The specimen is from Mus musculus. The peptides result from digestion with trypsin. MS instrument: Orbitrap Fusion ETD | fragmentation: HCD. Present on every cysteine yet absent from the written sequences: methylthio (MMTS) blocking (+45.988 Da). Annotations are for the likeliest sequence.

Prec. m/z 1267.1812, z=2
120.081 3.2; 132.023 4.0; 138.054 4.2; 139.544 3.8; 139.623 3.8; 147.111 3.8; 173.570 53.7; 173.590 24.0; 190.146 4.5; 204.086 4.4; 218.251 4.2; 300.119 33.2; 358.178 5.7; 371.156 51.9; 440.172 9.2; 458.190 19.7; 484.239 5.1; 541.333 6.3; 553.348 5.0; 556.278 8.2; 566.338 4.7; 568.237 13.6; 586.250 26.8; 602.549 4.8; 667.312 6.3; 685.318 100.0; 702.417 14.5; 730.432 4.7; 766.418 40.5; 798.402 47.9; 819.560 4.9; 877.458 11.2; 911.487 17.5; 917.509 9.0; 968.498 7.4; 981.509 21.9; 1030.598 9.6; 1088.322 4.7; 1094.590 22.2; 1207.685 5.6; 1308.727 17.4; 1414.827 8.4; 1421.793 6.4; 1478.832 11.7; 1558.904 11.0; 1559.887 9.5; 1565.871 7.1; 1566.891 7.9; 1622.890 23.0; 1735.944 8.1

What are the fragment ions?
* 685.318 = b7
* 371.156 = b4
* 798.402 = b8
* 766.418 = y6
* 300.119 = b3
* 586.250 = b6
* 1622.890 = y15
* 1094.590 = y9
* 981.509 = y8
* 458.190 = b5
* 911.487 = b9
* 1308.727 = y11
* 702.417 = y6-64
* 568.237 = b6-18
* 1478.832 = y13
* 877.458 = y7-17
* 1030.598 = y9-64
* 440.172 = b5-18
* 917.509 = y8-64
* 1414.827 = y13-64
* 556.278 = y4
* 1735.944 = y16
* 968.498 = b10
* 1565.871 = y14
* 1421.793 = y12
* 667.312 = b7-18
* 358.178 = internal PLM[Oxidation]
* 1207.685 = y10
* 147.111 = y1

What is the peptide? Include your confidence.
[Acetyl]-ADAASQVLLGSGLTILSQPLM[Oxidation]YVK
Confidence: 99%

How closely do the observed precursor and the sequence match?
Theoretical m/z = 1267.1827, thus error = -1.2 ppm.

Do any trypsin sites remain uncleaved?
None.

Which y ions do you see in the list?
y1, y4, y6, y8, y9, y10, y11, y12, y13, y14, y15 and y16.

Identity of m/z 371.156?
The signal at m/z 371.156 is annotated b4: the first 4 residues (ADAA), charge 1+.